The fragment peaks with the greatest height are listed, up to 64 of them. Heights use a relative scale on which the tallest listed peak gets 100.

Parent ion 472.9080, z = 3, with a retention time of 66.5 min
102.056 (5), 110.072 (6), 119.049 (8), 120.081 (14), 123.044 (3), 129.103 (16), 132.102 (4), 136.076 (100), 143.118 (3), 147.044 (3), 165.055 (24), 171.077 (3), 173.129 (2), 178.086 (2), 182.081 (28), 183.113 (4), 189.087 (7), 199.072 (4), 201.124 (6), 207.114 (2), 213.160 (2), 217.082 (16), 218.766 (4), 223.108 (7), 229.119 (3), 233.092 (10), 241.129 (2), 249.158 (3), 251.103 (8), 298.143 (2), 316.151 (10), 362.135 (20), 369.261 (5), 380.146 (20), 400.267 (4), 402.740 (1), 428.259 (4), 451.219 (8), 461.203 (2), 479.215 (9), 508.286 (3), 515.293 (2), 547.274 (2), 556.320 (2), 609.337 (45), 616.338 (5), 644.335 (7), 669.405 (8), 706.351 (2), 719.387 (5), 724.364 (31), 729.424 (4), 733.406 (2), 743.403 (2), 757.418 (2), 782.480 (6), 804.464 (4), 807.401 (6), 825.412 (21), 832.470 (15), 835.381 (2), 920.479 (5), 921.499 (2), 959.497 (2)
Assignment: YSEVLTDTRGLY (99%)
Elemental formula: C63H97N15O22
Backbone bonds with an ion: 8 of 11
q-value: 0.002
Protein: Proline-rich protein 7 (PRR7, Q8TB68)
Location: 166-177
Species: Homo sapiens
Order not fixed by the main ion series: Y1-S2, R9-L11
Peak identities:
182.081: y1
508.286: y4
609.337: y5
724.364: y6
825.412: y7
251.103: b2
380.146: b3
479.215: b4
706.351: y6-18
807.401: y7-18
920.479: y8-18
233.092: b2-18
362.135: b3-18
461.203: b4-18
223.108: a2
451.219: a4
189.087: internal SE-28
199.072: internal SE-18
201.124: internal EV-28
213.160: internal VL
217.082: internal SE
229.119: internal EV
298.143: internal SEV-18
316.151: internal SEV
428.259: internal TRGL
102.056: Imm-E
136.076: Imm-Y

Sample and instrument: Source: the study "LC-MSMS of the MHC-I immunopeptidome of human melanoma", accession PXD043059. The sample under study is from Homo sapiens. Which protease was used? None; the peptides were measured undigested. MS instrument: orbitrap.